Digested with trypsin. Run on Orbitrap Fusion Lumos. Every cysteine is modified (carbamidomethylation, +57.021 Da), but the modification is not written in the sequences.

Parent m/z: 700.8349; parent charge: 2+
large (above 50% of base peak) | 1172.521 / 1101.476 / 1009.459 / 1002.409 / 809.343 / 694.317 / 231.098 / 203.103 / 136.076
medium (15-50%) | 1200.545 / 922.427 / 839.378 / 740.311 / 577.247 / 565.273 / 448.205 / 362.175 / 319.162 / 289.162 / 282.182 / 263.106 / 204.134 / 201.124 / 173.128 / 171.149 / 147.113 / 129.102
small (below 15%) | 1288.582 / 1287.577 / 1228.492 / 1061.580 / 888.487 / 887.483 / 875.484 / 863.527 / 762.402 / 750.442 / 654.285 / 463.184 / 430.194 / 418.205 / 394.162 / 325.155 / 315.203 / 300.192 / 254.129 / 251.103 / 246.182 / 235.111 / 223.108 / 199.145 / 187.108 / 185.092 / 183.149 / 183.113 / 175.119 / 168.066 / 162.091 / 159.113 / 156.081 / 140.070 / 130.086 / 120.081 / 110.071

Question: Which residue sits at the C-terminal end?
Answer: Residue: lysine (K).

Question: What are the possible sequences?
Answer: LSVVM[Dioxidation]VYEEDGK
Estimated confidence: probable, 90%

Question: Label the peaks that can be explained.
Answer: 147.113: y1 | 204.134: y2 | 319.162: y3 | 448.205: y4 | 577.247: y5 | 740.311: y6 | 839.378: y7 | 1002.409: y8 | 1101.476: y9 | 1200.545: y10 | 1287.577: y11 | 201.124: b2 | 300.192: b3 | 129.102: y1-H2O | 130.086: y1-NH3 | 187.108: y2-NH3 | 430.194: y4-H2O | 183.113: b2-H2O | 282.182: b3-H2O | 173.128: a2 | 362.175: internal-VVM[Dioxidation] | 136.076: Y immonium | 1288.582: y11+i

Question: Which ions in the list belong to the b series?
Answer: b2 and b3.

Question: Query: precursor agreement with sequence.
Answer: We calculate m/z 700.8343, so the error is +0.8 ppm.